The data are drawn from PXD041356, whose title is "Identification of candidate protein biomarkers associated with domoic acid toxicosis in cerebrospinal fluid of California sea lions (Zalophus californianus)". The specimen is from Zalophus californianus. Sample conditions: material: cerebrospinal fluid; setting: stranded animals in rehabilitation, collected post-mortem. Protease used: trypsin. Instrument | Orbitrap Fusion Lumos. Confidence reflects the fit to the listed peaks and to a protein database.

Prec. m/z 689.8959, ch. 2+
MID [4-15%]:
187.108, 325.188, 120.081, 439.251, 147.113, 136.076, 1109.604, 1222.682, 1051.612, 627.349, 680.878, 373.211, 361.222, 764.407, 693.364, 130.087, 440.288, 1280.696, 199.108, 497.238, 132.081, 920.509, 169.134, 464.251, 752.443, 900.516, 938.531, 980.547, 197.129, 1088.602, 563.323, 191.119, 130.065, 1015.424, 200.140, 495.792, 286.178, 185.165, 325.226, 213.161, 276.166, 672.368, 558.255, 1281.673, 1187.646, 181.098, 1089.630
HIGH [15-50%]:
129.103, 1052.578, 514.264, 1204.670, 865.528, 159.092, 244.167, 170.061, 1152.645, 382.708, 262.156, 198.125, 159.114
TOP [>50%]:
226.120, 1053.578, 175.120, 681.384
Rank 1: RIEDIHLLVDR (0.99)
PTMs: none; Calculated monoisotopic mass: 1377.7728 Da; Error: +3.2 ppm; Matched intensity: 30%; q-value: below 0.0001; Protein match: Autotaxin (ENPP2, A0A6J2B3C0); Protein positions: 492-502; Organism: Zalophus californianus; Observed mass: 1377.777 Da; Residues whose order the peaks leave open: V9-D10
Labelled peaks: 175.120 y1+, 382.708 b6++, 439.251 b7++, 495.792 b8++, 497.238 b4-NH3+, 514.264 b4+, 627.349 b5+, 681.384 parent-NH3++, 752.443 y6+, 764.407 b6+, 865.528 y7+, 980.547 y8+, 1109.604 y9+, 1187.646 b10-NH3+, 1204.670 b10+, 1222.682 y10+